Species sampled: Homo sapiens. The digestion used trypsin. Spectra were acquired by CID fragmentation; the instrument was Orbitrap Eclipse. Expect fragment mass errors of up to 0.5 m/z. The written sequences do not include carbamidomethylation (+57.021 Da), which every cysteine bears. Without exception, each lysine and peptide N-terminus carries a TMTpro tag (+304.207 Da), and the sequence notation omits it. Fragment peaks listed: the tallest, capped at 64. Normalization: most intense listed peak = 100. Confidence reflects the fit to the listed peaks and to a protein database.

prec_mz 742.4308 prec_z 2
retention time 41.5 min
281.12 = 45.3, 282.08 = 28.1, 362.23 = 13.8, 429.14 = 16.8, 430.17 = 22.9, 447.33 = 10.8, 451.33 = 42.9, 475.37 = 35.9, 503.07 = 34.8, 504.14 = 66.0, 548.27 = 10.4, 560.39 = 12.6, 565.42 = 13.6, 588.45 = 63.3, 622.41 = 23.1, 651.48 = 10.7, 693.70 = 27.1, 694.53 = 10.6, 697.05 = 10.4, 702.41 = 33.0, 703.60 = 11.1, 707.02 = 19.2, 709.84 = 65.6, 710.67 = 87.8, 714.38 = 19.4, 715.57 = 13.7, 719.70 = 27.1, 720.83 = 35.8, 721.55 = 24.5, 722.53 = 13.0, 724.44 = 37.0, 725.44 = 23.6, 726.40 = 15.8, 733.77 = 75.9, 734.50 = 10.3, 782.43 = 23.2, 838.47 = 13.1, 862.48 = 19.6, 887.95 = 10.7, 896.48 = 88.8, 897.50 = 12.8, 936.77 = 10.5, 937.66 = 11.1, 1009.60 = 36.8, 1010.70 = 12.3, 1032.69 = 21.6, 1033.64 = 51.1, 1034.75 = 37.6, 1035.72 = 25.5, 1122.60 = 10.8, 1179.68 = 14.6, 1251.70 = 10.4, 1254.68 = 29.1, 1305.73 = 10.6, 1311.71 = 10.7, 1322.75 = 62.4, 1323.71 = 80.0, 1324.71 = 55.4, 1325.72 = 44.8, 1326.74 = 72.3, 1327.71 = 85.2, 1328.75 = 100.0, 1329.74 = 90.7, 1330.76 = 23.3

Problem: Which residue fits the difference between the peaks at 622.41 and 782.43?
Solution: For a gap of 160.02, the match is cysteine (C) with carbamidomethylation, with residue mass 160.03.

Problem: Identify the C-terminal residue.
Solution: That is lysine (K).

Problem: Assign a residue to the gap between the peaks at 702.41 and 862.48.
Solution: They sit 160.07 apart, and that matches cysteine (C) with carbamidomethylation (residue mass 160.03).

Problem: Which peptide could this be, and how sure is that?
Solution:
1. GLINCGNK [0.99]

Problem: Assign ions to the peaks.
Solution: {"y1": 451.33, "y2": 565.42, "y3": 622.41, "y4": 782.43, "y5": 896.48, "y6": 1009.60, "y7": 1122.60, "b1": 362.23, "b2": 475.37, "b3": 588.45, "b4": 702.41, "b5": 862.48, "b7": 1033.64, "a2": 447.33, "a3": 560.39, "prec-H2O++": 733.77, "b4 isotope": 703.60, "y5 isotope": 897.50, "y6 isotope": 1010.70, "b7 isotope": 1034.75}

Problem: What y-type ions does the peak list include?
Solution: y1, y2, y3, y4, y5, y6 and y7.

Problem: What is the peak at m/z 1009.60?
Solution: The identity of the m/z 1009.60 peak is y6: the last 6 residues (INCGNK), charge 1+.